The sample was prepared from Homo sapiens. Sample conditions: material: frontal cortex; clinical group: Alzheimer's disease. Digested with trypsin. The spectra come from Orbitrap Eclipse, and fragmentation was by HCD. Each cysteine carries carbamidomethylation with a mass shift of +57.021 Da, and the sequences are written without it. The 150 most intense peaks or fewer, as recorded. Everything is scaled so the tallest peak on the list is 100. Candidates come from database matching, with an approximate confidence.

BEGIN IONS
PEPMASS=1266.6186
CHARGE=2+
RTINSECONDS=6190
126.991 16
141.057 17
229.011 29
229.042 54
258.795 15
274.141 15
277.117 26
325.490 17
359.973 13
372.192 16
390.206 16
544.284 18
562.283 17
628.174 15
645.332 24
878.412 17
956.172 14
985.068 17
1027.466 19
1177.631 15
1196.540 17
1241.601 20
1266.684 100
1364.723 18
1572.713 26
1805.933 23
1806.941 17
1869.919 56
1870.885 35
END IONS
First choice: EFIATTPSITTETISTTM[+15.9949]EN[+0.9840]SLK
Conf.: moderate, 75%
What each peak is:
274.141 → internal ATT
277.117 → b2
372.192 → b3-18
390.206 → b3
544.284 → b5-18
562.283 → b5
645.332 → b6-18
878.412 → y16-17^2+
1027.466 → y9
1241.601 → y11
1572.713 → y14
1869.919 → y17